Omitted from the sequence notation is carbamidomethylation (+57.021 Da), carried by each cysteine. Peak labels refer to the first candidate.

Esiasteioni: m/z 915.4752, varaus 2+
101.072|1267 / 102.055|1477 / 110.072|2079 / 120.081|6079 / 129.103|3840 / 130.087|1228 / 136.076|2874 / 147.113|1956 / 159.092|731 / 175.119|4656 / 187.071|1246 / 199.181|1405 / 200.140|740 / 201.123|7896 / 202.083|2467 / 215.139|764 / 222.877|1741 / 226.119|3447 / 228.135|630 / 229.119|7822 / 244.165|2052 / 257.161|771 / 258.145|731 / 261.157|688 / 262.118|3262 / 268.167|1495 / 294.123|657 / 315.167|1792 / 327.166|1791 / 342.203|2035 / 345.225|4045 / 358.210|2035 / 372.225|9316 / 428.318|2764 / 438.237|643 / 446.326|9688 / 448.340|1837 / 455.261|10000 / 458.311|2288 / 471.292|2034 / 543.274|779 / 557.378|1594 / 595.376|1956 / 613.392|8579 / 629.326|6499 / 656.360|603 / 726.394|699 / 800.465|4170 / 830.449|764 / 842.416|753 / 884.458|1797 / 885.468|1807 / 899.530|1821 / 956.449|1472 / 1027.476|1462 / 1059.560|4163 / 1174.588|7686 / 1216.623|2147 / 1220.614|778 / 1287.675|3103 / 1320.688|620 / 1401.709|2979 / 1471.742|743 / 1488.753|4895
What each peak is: a2 = 201.123 | b2 = 229.119 | y10 = 1174.588 | y13 = 1488.753 | y1 = 175.119 | y7 = 800.465 | y9 = 1059.560 | y3 = 345.225 | y11 = 1287.675 | y12 = 1401.709 | y4 = 458.311 | b3 = 342.203 | y8 = 899.530 | internal-ISN = 315.167 | y5 = 557.378 | Imm-E = 102.055 | b5 = 543.274 | b6 = 656.360
Top hit: N(+0.98)IISNLDCVNEVIGIR
Match confidence: 0.99
Also possible: none close
PTMs: deamidation on N1
Chemical formula: C77H132N22O27S
Theoretical neutral mass: 1828.9353 Da
Error: +0.3 ppm
Matched intensity: 36%
Neutral mass: 1828.936 Da
Residues whose order the peaks leave open: N1-I2, N10-E11, G14-I15

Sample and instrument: The sample is from Homo sapiens. Sample conditions: material: liver tissue; method: LC-MS/MS, Q Exactive HF. MS2 fragmentation method: HCD.